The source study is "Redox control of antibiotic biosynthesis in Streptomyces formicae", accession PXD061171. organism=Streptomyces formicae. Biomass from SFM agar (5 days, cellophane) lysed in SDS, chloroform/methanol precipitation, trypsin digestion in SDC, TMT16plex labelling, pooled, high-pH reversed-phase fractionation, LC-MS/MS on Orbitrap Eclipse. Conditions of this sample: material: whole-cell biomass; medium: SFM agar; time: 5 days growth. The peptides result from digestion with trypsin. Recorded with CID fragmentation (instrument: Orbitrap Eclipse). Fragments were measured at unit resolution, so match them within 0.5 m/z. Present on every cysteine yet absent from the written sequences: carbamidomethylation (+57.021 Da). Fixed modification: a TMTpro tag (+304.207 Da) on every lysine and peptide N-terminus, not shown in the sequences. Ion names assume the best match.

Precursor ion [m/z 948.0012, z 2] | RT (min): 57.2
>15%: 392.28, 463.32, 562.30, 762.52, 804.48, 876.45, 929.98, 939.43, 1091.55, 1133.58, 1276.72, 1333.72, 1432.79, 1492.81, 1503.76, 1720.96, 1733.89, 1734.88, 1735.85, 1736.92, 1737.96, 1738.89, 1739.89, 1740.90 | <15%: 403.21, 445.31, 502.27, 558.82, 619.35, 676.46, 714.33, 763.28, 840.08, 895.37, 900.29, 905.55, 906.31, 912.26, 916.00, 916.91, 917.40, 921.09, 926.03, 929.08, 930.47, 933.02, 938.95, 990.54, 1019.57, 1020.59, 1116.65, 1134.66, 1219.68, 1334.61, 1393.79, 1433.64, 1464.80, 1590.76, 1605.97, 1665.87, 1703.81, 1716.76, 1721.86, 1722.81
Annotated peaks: {"y(3) +LDR": 403.21, "y(4) +V": 502.27, "y(6) +PY": 762.52, "y(7) +N": 876.45, "y(8) +N": 990.54, "y(9) +T": 1091.55, "y(10) +Q": 1219.68, "y(11) +G": 1276.72, "y(12) +G": 1333.72, "y(13) +V": 1432.79, "y(14) +A": 1503.76, "b(1) +S": 392.28, "b(2) +A": 463.32, "b(3) +V": 562.30, "b(4) +G": 619.35, "b(5) +G": 676.46, "b(6) +Q": 804.48, "b(7) +T": 905.55, "b(8) +N": 1019.57, "b(9) +N": 1133.58, "b(11) +PY": 1393.79, "b(12) +V": 1492.81, "b(13) +L": 1605.97, "b(14) +D": 1720.96, "b(2)-H2O": 445.31, "b(9)-NH3": 1116.65, "b(14)-NH3": 1703.81, "a(12)": 1464.80, "prec-H2O++": 938.95, "b(8) iso1": 1020.59, "b(9) iso1": 1134.66, "y(12) iso1": 1334.61, "y(13) iso1": 1433.64, "b(14) iso1": 1721.86}
Peptide: SAVGGQTNNPYVLDR
ID confidence: 99%
PTMs: only the fixed ones | Chemical formula: C75[13C]7H132N22[15N]2O27 | Monoisotopic mass: 1893.9869 Da | Precursor error: +0.5 ppm | Bonds covered: 13 of 14 | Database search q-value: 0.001 | Taxon: Streptomyces formicae | Measured neutral mass: 1893.988 Da | Peptide ends: one end was not made by the enzyme